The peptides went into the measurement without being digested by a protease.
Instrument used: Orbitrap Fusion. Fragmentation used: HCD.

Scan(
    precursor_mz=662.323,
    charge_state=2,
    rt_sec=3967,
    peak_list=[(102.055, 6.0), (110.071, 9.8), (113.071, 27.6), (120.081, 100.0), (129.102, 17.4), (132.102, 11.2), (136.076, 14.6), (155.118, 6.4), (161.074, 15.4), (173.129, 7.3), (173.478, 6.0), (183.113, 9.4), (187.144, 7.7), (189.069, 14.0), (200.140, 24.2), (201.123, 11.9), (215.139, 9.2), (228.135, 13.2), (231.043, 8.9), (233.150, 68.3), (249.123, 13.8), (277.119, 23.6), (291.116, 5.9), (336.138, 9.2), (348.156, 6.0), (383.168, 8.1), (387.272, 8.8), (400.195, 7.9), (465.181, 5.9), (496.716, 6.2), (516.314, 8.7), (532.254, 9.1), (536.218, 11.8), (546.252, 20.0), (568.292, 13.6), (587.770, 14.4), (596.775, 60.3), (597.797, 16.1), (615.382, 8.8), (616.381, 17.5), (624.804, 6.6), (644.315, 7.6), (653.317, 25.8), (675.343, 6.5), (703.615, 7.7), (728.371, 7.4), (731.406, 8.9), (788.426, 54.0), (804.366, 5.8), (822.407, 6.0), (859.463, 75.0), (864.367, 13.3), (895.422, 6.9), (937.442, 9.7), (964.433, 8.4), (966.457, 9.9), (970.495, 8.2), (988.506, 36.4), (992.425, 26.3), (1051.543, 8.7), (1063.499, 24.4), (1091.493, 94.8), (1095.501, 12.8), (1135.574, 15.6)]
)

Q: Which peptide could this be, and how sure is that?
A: {"GMFEAGDRQVTL": "high, 99%"}

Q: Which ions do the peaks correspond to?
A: 132.10 is y1, 233.15 is y2, 616.38 is y5, 731.41 is y6, 788.43 is y7, 859.46 is y8, 988.51 is y9, 1135.57 is y10, 568.29 is y10^2, 189.07 is b2, 336.14 is b3, 465.18 is b4, 536.22 is b5, 864.37 is b8, 992.43 is b9, 496.72 is b9^2, 1091.49 is b10, 546.25 is b10^2, 596.78 is b11^2, 215.14 is y2-H2O, 970.50 is y9-H2O, 624.80 is y11-H2O^2, 587.77 is b11-H2O^2, 161.07 is a2, 964.43 is a9, 1063.50 is a10, 653.32 is precursor-H2O^2, 173.13 is int(VT-CO), 183.11 is int(VT-H2O), 200.14 is int(QV-CO), 201.12 is int(VT), 228.14 is int(QV), 249.12 is int(FE-CO), 277.12 is int(FE), 348.16 is int(FEA), 400.20 is int(DRQ), 102.06 is imm. E, 120.08 is imm. F